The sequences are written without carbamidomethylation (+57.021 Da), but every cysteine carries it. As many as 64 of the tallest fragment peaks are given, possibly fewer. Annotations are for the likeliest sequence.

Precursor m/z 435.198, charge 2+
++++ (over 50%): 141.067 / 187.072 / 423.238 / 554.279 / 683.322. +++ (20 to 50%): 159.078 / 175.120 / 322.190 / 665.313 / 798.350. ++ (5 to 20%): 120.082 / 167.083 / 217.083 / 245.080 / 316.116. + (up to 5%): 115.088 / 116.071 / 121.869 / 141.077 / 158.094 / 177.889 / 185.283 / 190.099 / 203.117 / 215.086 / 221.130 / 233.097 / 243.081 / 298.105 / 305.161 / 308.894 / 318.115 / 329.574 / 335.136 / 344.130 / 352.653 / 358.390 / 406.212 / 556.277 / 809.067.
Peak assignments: 175.120 [y1 +R], 322.190 [y2 +F], 423.238 [y3 +T], 554.279 [y4 +M], 683.322 [y5 +E], 798.350 [y6 +D], 187.072 [b2 +AD], 316.116 [b3 +E], 158.094 [y1-17], 305.161 [y2-17], 406.212 [y3-17], 665.313 [y5-18], 298.105 [b3-18], 159.078 [a2], 215.086 [internal MT-18], 217.083 [internal DE-28], 233.097 [internal MT], 245.080 [internal DE], 120.082 [imm. F]
Plausible peptides:
- ADEMTFR - 99%
PTMs: none; Elemental formula: C36H56N10O13S; Theoretical neutral mass: 868.3749 Da; Cleavages seen: 6 of 6; Protein: Ermin (ERMN, Q8TAM6); Residues whose order the peaks leave open: none

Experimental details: The sample material stems from Homo sapiens. The peptide ions were fragmented by HCD.